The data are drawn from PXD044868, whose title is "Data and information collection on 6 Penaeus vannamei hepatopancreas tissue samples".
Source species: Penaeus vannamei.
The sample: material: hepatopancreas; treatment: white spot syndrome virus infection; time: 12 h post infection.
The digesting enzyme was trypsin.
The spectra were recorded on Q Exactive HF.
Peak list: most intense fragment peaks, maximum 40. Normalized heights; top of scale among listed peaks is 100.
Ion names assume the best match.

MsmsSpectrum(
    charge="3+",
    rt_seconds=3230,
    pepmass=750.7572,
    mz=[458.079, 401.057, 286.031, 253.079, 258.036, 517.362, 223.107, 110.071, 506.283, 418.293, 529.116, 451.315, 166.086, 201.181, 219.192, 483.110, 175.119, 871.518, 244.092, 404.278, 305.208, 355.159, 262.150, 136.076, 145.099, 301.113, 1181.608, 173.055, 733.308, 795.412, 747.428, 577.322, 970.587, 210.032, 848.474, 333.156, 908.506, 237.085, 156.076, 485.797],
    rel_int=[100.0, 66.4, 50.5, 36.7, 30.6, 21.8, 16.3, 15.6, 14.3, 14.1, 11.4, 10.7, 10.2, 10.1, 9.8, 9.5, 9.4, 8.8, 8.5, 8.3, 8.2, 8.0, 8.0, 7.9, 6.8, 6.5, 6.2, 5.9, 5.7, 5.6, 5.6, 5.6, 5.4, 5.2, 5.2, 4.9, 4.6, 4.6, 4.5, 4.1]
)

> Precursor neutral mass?
It is 2249.250 Da, since (m/z − 1.00728) × 3 gives that value.

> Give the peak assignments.
- immonium H, 110.071
- y1, 175.119
- b1, 418.293
- y4, 506.283
- b2, 517.362
- y5, 577.322
- y7, 747.428
- y8, 848.474
- b5, 871.518
- b6, 970.587
- y11, 1181.608

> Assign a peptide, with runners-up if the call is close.
[+304.2054]-LVPEQVVGEFTGLAPPHR
Reliability: 0.99

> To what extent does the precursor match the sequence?
Theoretical m/z = 750.7564, thus error = +1.0 ppm.